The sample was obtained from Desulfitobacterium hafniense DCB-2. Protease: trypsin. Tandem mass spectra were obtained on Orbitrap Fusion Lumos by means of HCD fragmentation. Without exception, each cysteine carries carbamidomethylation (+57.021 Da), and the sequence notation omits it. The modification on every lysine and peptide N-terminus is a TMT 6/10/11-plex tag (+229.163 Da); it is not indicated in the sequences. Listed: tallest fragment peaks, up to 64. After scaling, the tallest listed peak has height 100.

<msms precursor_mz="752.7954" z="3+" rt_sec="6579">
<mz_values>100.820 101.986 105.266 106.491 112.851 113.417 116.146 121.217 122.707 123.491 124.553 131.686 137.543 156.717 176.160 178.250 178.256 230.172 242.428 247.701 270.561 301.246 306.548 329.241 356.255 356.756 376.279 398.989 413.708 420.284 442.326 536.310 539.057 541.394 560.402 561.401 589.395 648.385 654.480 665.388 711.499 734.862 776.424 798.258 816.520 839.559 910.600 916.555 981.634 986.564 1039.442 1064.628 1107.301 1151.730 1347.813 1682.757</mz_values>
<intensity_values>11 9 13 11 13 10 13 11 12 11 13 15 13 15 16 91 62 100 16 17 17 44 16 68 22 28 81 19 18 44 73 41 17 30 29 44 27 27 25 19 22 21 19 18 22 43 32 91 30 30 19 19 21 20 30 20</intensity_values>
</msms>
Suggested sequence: VIVIGAGAAGLM(+15.99)AAGQAALK
ID confidence: almost certain, 99%
Not ruled out: n/a
Mods: oxidation on M12
Formula: C95[13C]8H180N24[15N]2O27S
Calculated mass: 2255.3441 Da
Mass error: +9.0 ppm
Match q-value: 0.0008
Source protein: HI0933 family protein (Dhaf_3399, B8FPI5)
Position in protein: 6-25
Neutral mass: 2255.364 Da
Peak annotations: 376.279: y(1), 560.402: y(3), 816.520: y(6), 329.241: b(1), 442.326: b(2), 541.394: b(3), 654.480: b(4), 711.499: b(5), 839.559: b(7), 910.600: b(8), 981.634: b(9), 301.246: a(1), 230.172: cleaved tag